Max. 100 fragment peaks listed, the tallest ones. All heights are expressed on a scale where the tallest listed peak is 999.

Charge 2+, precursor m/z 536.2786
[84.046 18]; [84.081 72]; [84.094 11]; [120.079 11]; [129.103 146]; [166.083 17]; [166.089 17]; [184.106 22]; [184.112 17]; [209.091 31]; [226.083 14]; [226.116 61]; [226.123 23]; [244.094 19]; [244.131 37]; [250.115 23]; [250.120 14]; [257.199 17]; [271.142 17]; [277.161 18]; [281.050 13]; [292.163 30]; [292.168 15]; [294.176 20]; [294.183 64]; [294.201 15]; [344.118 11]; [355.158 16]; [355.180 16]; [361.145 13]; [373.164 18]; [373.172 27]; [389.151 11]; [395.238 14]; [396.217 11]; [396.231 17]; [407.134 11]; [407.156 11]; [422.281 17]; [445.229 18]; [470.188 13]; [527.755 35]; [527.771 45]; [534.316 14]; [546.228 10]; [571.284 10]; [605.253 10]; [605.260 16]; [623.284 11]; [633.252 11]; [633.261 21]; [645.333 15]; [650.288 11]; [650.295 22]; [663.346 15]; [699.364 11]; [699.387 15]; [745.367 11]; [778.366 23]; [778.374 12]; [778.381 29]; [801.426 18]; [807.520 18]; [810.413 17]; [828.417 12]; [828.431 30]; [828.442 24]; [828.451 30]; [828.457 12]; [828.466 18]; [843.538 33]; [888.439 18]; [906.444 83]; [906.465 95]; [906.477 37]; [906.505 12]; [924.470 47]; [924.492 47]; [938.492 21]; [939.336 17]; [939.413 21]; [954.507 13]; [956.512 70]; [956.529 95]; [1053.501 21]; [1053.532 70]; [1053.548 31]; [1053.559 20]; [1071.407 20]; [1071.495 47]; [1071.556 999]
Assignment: DKENYKKF (confident)
Calculated mass: 1070.5397 Da
Mass error: +2.8 ppm
Cleavages seen: 6 of 7
Order not fixed by the main ion series: N4-Y5
Explained peaks: 84.046 E-H2O immonium, 84.081 K-NH3 immonium, 120.079 F immonium, 166.089 y1, 226.116 b2-H2O, 244.131 b2, 277.161 y2-NH3, 294.183 y2, 355.158 b3-H2O, 373.172 b3, 422.281 y3, 445.229 b7-NH3(2+), 470.188 b4-NH3, 527.771 p-NH3(2+), 633.252 b5-NH3, 650.288 b5, 699.387 y5, 778.374 b6, 810.413 y6-H2O, 828.431 y6, 906.465 b7, 938.492 y7-H2O, 956.512 y7, 1071.556 p

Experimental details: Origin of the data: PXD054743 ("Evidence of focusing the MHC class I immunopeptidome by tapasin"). The sample derives from Homo sapiens. Non-denaturing cell lysis, MHC class I immunoaffinity purification with pan-HLA class I antibody W6/32, acid elution of peptides, fractionation into 9 peptide pools per line; DDA on a SCIEX TripleTOF 5600+. No digest: the peptides were measured without adding a protease. For these measurements the instrument was TripleTOF 5600.